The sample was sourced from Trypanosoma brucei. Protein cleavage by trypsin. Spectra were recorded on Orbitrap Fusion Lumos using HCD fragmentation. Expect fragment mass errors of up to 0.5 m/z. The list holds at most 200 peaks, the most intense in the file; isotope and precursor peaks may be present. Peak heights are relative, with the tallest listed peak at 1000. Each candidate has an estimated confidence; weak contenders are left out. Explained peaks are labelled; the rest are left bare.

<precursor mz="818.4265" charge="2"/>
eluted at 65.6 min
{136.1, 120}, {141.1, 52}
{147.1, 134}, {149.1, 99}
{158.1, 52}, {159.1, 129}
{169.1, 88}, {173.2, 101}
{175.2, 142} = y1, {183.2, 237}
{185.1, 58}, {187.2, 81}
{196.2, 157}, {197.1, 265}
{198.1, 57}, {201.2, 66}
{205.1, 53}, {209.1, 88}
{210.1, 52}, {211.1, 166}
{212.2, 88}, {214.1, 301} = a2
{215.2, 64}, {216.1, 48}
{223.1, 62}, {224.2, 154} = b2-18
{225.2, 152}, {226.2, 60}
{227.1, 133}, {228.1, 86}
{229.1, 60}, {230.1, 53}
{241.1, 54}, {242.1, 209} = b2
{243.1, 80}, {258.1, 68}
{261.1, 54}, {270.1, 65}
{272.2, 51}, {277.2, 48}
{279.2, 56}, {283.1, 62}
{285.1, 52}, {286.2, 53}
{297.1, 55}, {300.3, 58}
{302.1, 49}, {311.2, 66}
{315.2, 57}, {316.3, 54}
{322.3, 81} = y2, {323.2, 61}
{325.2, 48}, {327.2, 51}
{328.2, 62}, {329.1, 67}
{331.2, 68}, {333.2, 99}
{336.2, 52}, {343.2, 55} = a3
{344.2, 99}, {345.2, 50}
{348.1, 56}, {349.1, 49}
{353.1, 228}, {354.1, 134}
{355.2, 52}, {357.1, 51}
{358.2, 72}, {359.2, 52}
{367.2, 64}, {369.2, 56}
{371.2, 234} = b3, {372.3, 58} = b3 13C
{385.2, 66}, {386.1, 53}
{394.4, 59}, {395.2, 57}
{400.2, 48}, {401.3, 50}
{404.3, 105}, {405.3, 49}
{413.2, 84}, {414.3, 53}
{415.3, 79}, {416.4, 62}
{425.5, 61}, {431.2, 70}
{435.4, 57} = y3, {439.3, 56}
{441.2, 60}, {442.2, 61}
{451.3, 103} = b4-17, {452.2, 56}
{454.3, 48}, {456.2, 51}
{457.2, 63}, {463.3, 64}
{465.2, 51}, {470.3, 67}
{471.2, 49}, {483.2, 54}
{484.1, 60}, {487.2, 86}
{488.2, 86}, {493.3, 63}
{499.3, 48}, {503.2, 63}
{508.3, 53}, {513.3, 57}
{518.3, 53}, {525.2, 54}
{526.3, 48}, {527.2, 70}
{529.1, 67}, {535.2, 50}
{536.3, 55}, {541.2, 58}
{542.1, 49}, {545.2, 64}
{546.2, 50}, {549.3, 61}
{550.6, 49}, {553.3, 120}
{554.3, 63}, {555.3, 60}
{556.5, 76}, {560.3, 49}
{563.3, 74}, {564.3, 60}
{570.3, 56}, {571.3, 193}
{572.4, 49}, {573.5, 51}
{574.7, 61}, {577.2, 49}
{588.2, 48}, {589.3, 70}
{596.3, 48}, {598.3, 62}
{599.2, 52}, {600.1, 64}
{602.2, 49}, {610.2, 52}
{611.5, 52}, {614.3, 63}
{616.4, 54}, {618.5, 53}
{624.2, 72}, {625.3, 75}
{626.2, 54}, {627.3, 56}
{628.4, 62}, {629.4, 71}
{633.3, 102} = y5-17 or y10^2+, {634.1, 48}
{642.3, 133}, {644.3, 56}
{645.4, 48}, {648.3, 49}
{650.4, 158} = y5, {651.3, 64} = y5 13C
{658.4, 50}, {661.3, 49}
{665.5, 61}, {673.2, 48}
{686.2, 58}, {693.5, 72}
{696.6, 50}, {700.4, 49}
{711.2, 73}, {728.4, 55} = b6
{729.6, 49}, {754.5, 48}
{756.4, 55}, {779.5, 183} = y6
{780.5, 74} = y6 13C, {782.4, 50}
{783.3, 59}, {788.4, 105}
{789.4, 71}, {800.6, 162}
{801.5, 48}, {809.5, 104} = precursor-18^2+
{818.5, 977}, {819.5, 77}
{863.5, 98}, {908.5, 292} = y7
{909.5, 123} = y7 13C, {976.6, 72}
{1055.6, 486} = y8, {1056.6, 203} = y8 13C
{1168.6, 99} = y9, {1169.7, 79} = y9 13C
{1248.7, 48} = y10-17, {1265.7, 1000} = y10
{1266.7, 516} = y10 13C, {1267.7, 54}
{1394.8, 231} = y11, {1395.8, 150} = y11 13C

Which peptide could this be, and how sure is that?
QLEPLFEESQIFR
P(correct): 99%

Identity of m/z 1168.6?
It is y9 at m/z 1168.6: the last 9 residues (LFEESQIFR), charge 1+.

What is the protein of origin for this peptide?
Glucose-6-phosphate 1-dehydrogenase (Tb10.70.5200, Q38BZ6), residues 232 to 244.

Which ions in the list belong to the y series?
y1, y2, y3, y5, y6, y7, y8, y9, y10 and y11.

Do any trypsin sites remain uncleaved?
None were missed.